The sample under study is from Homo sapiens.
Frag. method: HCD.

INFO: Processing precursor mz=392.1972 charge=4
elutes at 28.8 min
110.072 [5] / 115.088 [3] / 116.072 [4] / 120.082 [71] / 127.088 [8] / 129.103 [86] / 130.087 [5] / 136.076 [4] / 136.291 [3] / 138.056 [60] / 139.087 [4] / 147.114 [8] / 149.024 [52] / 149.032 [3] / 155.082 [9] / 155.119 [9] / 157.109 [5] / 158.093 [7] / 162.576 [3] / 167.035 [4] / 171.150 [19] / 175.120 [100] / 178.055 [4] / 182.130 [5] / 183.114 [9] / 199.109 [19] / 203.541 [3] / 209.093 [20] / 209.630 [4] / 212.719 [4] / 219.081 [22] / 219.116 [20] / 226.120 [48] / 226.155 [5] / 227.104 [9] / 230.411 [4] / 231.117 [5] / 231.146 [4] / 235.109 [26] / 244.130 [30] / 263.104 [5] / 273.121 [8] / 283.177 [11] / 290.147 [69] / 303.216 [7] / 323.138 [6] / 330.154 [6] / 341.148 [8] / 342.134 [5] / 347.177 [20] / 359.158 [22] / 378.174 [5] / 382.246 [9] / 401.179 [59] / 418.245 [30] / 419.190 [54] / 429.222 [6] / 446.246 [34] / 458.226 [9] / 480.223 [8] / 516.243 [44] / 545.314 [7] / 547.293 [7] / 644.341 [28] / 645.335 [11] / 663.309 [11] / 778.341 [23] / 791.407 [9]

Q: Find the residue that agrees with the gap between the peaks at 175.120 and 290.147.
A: A gap of 115.027 fits aspartate (D), residue mass 115.027.

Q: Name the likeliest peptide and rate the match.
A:
- KAM[Oxidation]VVDKDFPEDR | confident

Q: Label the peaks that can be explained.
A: 120.082 = Imm-F, 157.109 = y1-H2O+, 158.093 = y1-NH3+, 175.120 = y1+, 182.130 = b2-H2O+, 183.114 = b2-NH3+, 199.109 = int. PE-CO, 209.093 = int. PE-H2O, 219.081 = int. AM[Oxidation], 227.104 = int. PE, 235.109 = int. DF-CO, 244.130 = int. DK, 263.104 = int. DF, 273.121 = y2-NH3+, 283.177 = b3-CH4SO+, 290.147 = y2+, 342.134 = int. PED, 347.177 = b3+, 359.158 = int. DKD, 382.246 = b4-CH4SO+, 401.179 = y3-H2O+, 419.190 = y3+, 429.222 = b4-NH3+, 446.246 = b4+, 458.226 = int. VDKD, 516.243 = y4+, 545.314 = b5+, 663.309 = y5+, 778.341 = y6+

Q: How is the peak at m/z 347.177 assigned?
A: m/z: 347.177 | Ion: b3+ | Description: the first 3 residues (KAM), charge 1+